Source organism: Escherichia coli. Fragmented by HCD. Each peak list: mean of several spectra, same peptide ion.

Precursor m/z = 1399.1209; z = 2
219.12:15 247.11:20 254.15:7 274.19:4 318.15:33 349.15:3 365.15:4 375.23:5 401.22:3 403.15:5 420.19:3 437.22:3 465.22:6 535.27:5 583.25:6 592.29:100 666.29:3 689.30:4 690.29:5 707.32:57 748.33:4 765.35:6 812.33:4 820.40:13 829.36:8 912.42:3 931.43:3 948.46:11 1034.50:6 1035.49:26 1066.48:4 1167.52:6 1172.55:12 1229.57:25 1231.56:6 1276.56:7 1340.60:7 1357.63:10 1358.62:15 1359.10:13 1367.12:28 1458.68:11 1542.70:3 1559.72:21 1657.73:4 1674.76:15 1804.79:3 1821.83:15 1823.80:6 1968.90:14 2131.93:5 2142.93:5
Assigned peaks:
y2 +VR 274.19
y3 +T 375.23
y4 +C(+57.02) 535.27
y5 +G 592.29
y6 +N(+0.98) 707.32
y7 +I 820.40
y8 +Q 948.46
y9 +S 1035.49
y10 +H 1172.55
y11 +G 1229.57
y12 +Q 1357.63
y13 +T 1458.68
y14 +T 1559.72
y15 +D 1674.76
y16 +F 1821.83
y17 +F 1968.90
y18^2 +Y 1066.48
b2 +M(+15.99)V 247.11
b3 +A 318.15
b4 +F 465.22
b6 +SN 666.29
b7 +Y 829.36
y6-H2O 689.30
y6-NH3 690.29
y8-NH3 931.43
y12-NH3 1340.60
y14-NH3 1542.70
y15-NH3 1657.73
y16-NH3 1804.79
b3-CH4SO 254.15
b4-CH4SO 401.22
b7-CH4SO 765.35
b7-NH3 812.33
b8-CH4SO 912.42
a2 219.12
a4 437.22
parent-CH4SO^2 1367.12
FSN internal 349.15
SNY internal 365.15
AFSN internal 420.19
y12+i 1358.62
Leading candidate: M(+15.99)VAFSNYFFDTTQGHSQIN(+0.98)GC(+57.02)TVR, probability 0.99
Chemical formula: C121H177N33O40S2
Calculated monoisotopic mass: 2796.2272 Da
Intensity explained: 89%
Cleavages seen: 20 of 23
Source protein: Tryptophanase (tnaA, P0A853)